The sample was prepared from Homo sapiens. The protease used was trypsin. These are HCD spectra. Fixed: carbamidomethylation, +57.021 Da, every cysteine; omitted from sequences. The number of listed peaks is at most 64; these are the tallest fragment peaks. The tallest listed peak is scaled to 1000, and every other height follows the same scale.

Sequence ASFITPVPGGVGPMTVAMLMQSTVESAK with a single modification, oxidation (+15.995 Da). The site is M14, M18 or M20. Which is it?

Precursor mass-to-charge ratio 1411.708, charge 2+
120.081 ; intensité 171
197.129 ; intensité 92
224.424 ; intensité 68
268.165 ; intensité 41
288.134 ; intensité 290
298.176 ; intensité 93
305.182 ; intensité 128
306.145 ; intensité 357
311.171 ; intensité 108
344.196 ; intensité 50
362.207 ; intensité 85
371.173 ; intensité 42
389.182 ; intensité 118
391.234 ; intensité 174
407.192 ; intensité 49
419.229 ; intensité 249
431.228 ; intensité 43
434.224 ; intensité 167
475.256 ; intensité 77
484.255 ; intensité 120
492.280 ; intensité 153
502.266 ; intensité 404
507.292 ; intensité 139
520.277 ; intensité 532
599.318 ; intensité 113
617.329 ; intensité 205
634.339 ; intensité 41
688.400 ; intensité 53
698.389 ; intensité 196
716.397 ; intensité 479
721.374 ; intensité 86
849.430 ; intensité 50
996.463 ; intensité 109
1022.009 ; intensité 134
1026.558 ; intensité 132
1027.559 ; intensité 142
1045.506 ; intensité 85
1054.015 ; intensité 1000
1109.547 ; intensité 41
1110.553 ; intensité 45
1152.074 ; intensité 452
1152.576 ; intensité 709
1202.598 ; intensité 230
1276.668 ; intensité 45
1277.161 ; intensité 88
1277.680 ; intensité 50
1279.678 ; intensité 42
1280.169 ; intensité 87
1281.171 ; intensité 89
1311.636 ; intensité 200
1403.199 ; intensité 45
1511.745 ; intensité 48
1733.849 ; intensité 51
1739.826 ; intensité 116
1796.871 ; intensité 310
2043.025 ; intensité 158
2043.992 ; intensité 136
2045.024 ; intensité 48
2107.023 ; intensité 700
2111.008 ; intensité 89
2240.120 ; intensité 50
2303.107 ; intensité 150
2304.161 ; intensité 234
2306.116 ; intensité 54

The ion evidence from y9 at 996.463 and y10 at 1109.547 matches a modified M20 and not a modification on M18. The fragment evidence, y9 at 996.463, y12 at 1311.636 and y14 at 1511.745, agrees with M20 but not with M14. Localized to M20: ASFITPVPGGVGPMTVAMLM[Oxidation]QSTVESAK.

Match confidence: confident, 99%
Assigned peaks: 1054.015 = y21++; 1152.576 = y23++ isotope; 2107.023 = y21; 520.277 = b5; 716.397 = b7; 1152.074 = y23++; 502.266 = b5-H2O; 306.145 = b3; 1796.871 = y17; 288.134 = b3-H2O; 419.229 = b4; 1202.598 = y24++; 617.329 = b6; 1311.636 = y12; 698.389 = b7-H2O; 391.234 = a4; 120.081 = imm. F; 434.224 = y4; 2043.025 = y21-CH4SO; 492.280 = a5; 1027.559 = b11 isotope; 507.292 = internal PVPGGV; 1022.009 = y21-CH4SO++; 1026.558 = b11; 305.182 = y3; 389.182 = internal LM[Oxidation]Q; 1739.826 = y16; 599.318 = b6-H2O; 996.463 = y9; 311.171 = internal VPGG; 298.176 = internal TPV; 197.129 = internal PV; 721.374 = y7; 1045.506 = y21-NH3++; 362.207 = internal FIT; 688.400 = a7; 344.196 = internal FIT-H2O; 849.430 = y8; 1511.745 = y14; 1110.553 = y10 isotope; 1403.199 = parent-NH3++; 634.339 = y6; 1109.547 = y10